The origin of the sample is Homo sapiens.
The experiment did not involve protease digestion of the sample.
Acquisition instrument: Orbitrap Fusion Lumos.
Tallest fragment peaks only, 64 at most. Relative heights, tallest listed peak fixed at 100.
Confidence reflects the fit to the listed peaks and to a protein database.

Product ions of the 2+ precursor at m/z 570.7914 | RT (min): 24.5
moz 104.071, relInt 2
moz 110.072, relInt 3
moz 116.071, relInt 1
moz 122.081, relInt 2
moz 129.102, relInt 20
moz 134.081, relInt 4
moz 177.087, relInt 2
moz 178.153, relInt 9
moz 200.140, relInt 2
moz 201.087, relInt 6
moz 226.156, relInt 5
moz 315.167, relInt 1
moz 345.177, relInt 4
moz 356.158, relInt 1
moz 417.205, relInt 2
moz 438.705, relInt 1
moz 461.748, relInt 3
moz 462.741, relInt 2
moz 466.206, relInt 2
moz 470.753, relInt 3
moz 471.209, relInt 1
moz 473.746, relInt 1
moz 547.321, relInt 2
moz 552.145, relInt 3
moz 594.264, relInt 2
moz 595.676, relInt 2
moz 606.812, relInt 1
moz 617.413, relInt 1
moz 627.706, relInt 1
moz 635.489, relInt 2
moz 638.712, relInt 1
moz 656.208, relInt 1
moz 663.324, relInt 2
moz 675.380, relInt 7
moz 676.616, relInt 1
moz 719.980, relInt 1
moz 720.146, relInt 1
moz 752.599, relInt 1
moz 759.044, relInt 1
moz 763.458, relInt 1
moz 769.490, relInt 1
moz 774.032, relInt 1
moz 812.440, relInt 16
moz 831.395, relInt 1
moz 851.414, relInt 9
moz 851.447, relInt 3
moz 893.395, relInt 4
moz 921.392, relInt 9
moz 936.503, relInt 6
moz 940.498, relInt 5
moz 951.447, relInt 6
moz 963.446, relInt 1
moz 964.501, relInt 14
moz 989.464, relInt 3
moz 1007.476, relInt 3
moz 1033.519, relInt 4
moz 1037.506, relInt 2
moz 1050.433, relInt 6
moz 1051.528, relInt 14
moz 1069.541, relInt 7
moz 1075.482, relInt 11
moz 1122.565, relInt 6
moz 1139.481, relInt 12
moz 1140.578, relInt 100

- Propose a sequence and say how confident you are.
  * AEQHQRTLSA, 0.99

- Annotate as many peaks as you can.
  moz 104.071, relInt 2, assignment ?
moz 110.072, relInt 3, assignment imm(H)
moz 116.071, relInt 1, assignment ?
moz 122.081, relInt 2, assignment ?
moz 129.102, relInt 20, assignment ?
moz 134.081, relInt 4, assignment ?
moz 177.087, relInt 2, assignment y2
moz 178.153, relInt 9, assignment ?
moz 200.140, relInt 2, assignment ?
moz 201.087, relInt 6, assignment b2
moz 226.156, relInt 5, assignment ?
moz 315.167, relInt 1, assignment ?
moz 345.177, relInt 4, assignment ?
moz 356.158, relInt 1, assignment ?
moz 417.205, relInt 2, assignment b7-H2O(2+)
moz 438.705, relInt 1, assignment ?
moz 461.748, relInt 3, assignment y8-H2O(2+)
moz 462.741, relInt 2, assignment ?
moz 466.206, relInt 2, assignment b4
moz 470.753, relInt 3, assignment y8(2+)
moz 471.209, relInt 1, assignment ?
moz 473.746, relInt 1, assignment b8-H2O(2+)
moz 547.321, relInt 2, assignment y5
moz 552.145, relInt 3, assignment ?
moz 594.264, relInt 2, assignment b5
moz 595.676, relInt 2, assignment ?
moz 606.812, relInt 1, assignment ?
moz 617.413, relInt 1, assignment ?
moz 627.706, relInt 1, assignment ?
moz 635.489, relInt 2, assignment ?
moz 638.712, relInt 1, assignment ?
moz 656.208, relInt 1, assignment ?
moz 663.324, relInt 2, assignment ?
moz 675.380, relInt 7, assignment y6
moz 676.616, relInt 1, assignment ?
moz 719.980, relInt 1, assignment ?
moz 720.146, relInt 1, assignment ?
moz 752.599, relInt 1, assignment ?
moz 759.044, relInt 1, assignment ?
moz 763.458, relInt 1, assignment ?
moz 769.490, relInt 1, assignment ?
moz 774.032, relInt 1, assignment ?
moz 812.440, relInt 16, assignment y7
moz 831.395, relInt 1, assignment ?
moz 851.414, relInt 9, assignment b7
moz 851.447, relInt 3, assignment ?
moz 893.395, relInt 4, assignment ?
moz 921.392, relInt 9, assignment ?
moz 936.503, relInt 6, assignment a8
moz 940.498, relInt 5, assignment y8
moz 951.447, relInt 6, assignment ?
moz 963.446, relInt 1, assignment ?
moz 964.501, relInt 14, assignment b8
moz 989.464, relInt 3, assignment ?
moz 1007.476, relInt 3, assignment ?
moz 1033.519, relInt 4, assignment b9-H2O
moz 1037.506, relInt 2, assignment ?
moz 1050.433, relInt 6, assignment ?
moz 1051.528, relInt 14, assignment b9
moz 1069.541, relInt 7, assignment y9
moz 1075.482, relInt 11, assignment ?
moz 1122.565, relInt 6, assignment ?
moz 1139.481, relInt 12, assignment ?
moz 1140.578, relInt 100, assignment p

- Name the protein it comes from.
  GRIP and coiled-coil domain-containing protein 2 (GCC2, Q8IWJ2), residues 1285 to 1294.

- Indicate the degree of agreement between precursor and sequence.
  The m/z should be 570.7914 in theory, so the error is -0.1 ppm.

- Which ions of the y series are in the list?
  y2, y5, y6, y7, y8 and y9.